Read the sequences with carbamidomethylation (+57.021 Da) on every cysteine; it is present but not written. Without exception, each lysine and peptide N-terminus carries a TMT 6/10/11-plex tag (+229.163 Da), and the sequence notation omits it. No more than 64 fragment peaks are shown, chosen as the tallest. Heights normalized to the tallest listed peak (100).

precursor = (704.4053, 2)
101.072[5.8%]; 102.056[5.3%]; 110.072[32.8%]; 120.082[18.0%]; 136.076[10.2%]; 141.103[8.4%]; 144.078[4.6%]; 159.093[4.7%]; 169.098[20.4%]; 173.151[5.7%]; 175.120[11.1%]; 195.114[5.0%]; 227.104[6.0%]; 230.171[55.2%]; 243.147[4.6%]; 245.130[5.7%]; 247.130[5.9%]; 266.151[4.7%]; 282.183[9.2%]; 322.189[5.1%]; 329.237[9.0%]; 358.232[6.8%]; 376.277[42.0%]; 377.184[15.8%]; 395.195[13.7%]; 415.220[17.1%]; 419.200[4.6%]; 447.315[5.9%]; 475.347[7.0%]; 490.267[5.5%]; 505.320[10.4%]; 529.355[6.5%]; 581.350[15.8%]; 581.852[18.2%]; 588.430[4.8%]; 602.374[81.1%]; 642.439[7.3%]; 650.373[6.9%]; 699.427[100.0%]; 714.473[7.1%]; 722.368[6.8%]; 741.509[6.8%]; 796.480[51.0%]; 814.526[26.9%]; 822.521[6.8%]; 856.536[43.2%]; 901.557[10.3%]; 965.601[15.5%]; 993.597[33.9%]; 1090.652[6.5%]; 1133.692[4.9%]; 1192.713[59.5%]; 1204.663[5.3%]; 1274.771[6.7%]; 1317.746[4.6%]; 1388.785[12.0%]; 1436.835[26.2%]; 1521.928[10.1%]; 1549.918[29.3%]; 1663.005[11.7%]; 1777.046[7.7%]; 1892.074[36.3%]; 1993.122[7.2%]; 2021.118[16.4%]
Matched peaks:
110.072	Imm-H
230.171	cleaved tag
247.130	y2+
329.237	b1+
415.220	y4+
529.355	b3+
581.350	b9++
581.852	b9++ iso1
642.439	b4+
741.509	b5+
856.536	b6+
965.601	a7+
993.597	b7+
1090.652	b8+
1274.771	b10+
Putative peptide: VLSIVDHPALD, near certain
Modified residues: only the fixed ones | Formula: C61[13C]4H107N14[15N]O19 | Calculated mass: 1406.7972 Da | Intensity explained: 26% | Backbone bonds with an ion: 9 of 10 | From protein: ABC transporter substrate-binding protein (H16_A1399, Q0KBT6) | Protein's organism: Cupriavidus necator | Observed mass: 1406.796 Da | Termini: one end was not made by the enzyme | Order taken from the database: L2-S3

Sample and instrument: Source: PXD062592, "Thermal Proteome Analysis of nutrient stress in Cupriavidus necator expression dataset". Material from Cupriavidus necator H16 was analysed. Sample details: strain: H16; material: cells. Digested with trypsin. These spectra were measured on Q Exactive. Processing: isotope clusters collapsed and converted to charge 1; other peaks left as measured.